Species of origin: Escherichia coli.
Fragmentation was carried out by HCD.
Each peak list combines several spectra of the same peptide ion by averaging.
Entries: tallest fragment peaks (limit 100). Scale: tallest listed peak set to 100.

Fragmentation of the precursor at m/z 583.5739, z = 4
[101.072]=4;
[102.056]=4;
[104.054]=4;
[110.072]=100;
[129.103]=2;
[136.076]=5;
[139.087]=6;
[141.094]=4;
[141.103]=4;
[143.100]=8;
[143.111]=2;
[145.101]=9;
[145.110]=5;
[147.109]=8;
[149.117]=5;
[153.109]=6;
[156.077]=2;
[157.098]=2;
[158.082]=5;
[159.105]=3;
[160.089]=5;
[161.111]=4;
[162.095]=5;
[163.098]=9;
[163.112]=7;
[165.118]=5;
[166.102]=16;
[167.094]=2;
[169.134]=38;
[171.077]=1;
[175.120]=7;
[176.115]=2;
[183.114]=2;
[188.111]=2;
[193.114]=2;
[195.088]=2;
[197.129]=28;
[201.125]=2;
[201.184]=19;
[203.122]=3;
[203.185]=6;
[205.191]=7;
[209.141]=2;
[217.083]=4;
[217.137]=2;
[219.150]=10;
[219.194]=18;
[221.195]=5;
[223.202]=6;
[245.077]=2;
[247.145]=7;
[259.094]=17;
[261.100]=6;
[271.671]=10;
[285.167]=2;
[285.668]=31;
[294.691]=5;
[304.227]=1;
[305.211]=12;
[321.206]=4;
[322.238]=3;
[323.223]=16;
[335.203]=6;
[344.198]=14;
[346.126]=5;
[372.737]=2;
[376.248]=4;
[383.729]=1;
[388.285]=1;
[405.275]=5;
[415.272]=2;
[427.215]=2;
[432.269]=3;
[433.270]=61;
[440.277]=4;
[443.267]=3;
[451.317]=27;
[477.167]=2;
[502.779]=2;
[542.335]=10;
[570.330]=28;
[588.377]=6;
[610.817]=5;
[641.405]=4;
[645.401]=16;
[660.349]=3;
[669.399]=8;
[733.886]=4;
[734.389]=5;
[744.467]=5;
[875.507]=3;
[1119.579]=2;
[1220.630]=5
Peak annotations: 451.32 is y1 +K[iTRAQ8plex], 588.38 is y2 +H, 294.69 is y2^2, 645.40 is y3 +G, 744.47 is y4 +V, 372.74 is y4^2, 875.51 is y5 +M, 502.78 is y6^2 +E, 1119.58 is y7 +D, 1220.63 is y8 +T, 610.82 is y8^2, 660.35 is y9^2 +V, 733.89 is y10^2 +F, 433.27 is b1 +[iTRAQ8plex]-Q, 570.33 is b2 +H, 285.67 is b2^2, 669.40 is b3 +V, 335.20 is b3^2, 383.73 is b4^2 +P, 405.28 is a1, 542.34 is a2, 641.41 is a3, 129.10 is VG-28 internal, 157.10 is VG internal, 167.09 is GH-28 internal, 169.13 is VP-28 internal, 183.11 is VT-18 internal, 195.09 is GH internal, 197.13 is VP internal, 201.13 is VT internal, 217.08 is TD internal, 219.15 is VF-28 internal, 245.08 is DE internal, 247.15 is VF internal, 344.20 is PVF internal, 346.13 is TDE internal, 443.27 is VPVF internal, 477.17 is TDEM internal, 101.07 is Imm-Q, 102.06 is Imm-E, 104.05 is Imm-M, 110.07 is Imm-H, 305.21 is tag ion, 734.39 is y10^2 isotope
Sequences that fit:
#1 [iTRAQ8plex]-QHVPVFVTDEMVGHK[iTRAQ8plex]: confident, 99%
Elemental formula: C91[13C]14H167N27[15N]2O28S; Monoisotopic mass: 2330.2666 Da; Explained intensity: 64%; Bonds covered: 14 of 14; Protein: Small ribosomal subunit protein uS19 (rpsS, P0A7U3); Taxon: Escherichia coli; Stretches of unproven order: none